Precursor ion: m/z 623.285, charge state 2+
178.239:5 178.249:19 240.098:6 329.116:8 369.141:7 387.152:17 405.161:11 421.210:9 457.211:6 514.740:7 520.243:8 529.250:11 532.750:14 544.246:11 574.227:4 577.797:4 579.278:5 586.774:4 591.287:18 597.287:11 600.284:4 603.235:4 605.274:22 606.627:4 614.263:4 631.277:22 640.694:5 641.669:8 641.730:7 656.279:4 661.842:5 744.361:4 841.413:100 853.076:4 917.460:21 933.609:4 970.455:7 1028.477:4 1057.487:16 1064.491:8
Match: STSEPLSSKM(+15.99)Y, 99%
Bonds covered: 9 of 10
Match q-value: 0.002
Protein match: Leukosialin (SPN, P16150)
Location: 35-45
Ion assignments: y2 329.116; b4-H2O 387.152; b4 405.161; y7^2 421.210; y3 457.211; y9-H2O^2 520.243; y9^2 529.250; b10^2 532.750; y4 544.246; precursor-CH4SO^2 591.287; b6-H2O 597.287; y5 631.277; y6 744.361; y7 841.413; b9 917.460; y8 970.455; y9 1057.487; b10 1064.491

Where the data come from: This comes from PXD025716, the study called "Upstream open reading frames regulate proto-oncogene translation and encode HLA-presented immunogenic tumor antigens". Sample organism: Homo sapiens. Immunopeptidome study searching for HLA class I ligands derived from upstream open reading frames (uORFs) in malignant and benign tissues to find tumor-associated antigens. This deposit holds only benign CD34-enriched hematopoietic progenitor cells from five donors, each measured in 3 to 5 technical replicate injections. Conditions of this sample: material: CD34-enriched hematopoietic progenitor cells from mobilized blood; clinical group: benign (no hematological malignancy); extract: HLA class I peptides (W6/32 immunoaffinity); method: nano-LC-MS/MS, Orbitrap Fusion Lumos, CID, positive. Protease: none. Precursors were fragmented using CID.